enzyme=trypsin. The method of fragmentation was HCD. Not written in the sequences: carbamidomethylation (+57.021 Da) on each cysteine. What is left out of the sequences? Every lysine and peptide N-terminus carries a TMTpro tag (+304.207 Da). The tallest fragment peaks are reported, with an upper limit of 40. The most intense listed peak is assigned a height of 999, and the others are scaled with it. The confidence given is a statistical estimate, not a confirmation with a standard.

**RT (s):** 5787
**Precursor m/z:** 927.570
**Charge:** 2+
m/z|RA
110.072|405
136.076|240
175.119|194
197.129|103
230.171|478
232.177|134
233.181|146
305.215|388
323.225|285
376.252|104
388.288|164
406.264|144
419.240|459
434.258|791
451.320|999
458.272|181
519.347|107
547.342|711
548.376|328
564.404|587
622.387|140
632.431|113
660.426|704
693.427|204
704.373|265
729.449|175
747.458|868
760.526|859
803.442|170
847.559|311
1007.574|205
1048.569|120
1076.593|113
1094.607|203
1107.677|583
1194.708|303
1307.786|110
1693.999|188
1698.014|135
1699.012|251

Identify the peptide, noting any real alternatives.
ELLSPYSPVLK [very high]

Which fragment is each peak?
- immonium Y, 136.076
- int(PV), 197.129
- cleaved tag, 305.215
- a1, 406.264
- b1, 434.258
- y1, 451.320
- a2, 519.347
- b2, 547.342
- y2, 564.404
- a3, 632.431
- b3, 660.426
- b4-H2O, 729.449
- b4, 747.458
- y4, 760.526
- y5, 847.559
- b6, 1007.574
- b7-H2O, 1076.593
- b7, 1094.607
- y7, 1107.677
- y8, 1194.708
- y9, 1307.786

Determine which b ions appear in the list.
b1, b2, b3, b4, b6 and b7.

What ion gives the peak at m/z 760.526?
Identity of m/z 760.526: y4 - the last 4 residues (PVLK), charge 1+.

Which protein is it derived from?
Transmembrane protein 184B (TMEM184B, Q9Y519, Homo sapiens), residues 238 to 248.

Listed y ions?
y1, y2, y4, y5, y7, y8 and y9.